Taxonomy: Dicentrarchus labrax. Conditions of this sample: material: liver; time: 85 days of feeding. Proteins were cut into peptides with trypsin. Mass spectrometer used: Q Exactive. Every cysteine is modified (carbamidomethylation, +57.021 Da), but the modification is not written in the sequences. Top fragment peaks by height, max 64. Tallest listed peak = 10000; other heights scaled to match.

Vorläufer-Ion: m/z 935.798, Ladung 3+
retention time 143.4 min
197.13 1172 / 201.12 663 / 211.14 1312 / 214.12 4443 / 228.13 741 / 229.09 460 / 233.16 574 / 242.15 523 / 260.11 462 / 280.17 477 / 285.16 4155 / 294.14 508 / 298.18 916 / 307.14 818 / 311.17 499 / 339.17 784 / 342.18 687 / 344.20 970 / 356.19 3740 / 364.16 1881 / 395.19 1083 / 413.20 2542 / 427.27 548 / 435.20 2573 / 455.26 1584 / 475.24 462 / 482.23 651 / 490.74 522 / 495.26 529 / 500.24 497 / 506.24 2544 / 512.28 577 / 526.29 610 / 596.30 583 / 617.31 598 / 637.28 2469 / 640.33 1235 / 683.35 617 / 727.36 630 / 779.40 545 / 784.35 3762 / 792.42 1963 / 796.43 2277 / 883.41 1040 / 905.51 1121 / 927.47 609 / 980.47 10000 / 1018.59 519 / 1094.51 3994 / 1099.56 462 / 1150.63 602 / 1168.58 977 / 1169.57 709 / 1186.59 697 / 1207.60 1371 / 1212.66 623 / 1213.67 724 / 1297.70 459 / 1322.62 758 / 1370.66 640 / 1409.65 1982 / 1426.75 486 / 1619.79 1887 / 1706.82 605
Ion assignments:
mz,ion
197.13,int(PV)
201.12,int(IS)
211.14,int(PI)
214.12,b2
228.13,int(NI)
229.09,int(GGN)
242.15,int(VAA)
280.17,int(SPI-H2O)
285.16,b3
298.18,int(SPI)
307.14,y2
311.17,int(NPV)
339.17,b4-NH3
342.18,int(GGNI)
344.20,int(PVF)
356.19,b4
364.16,y3
413.20,int(PISD)
427.27,a5
435.20,y4
455.26,b5
475.24,int(PVFM)
482.23,y9-NH3^2
490.74,y9^2
495.26,b6-NH3
506.24,y5
512.28,b6
526.29,int(PISDL)
617.31,int(PVFMAA)
637.28,y6
640.33,int(PISDLN)
683.35,b8
779.40,b9-NH3
784.35,y7
796.43,b9
883.41,y8
927.47,b10
980.47,y9
1094.51,y10
1099.56,b12
1168.58,b13-H2O
1169.57,b13-NH3
1186.59,b13
1207.60,y11
1322.62,y12
1409.65,y13
1619.79,y15
1706.82,y16
Interpretation: NVAAVGGNIMTASPISDLNPVFMAAGCK
P(correct): 99%
Monoisotopic mass: 2804.3659 Da
Cleavages seen: 22 of 27
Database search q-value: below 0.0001
Further peaks fit a co-eluting peptide: LAMQEFMILPVGASSFK [z=2] - y6 596.30, y8 792.42, y9 905.51, y10 1018.59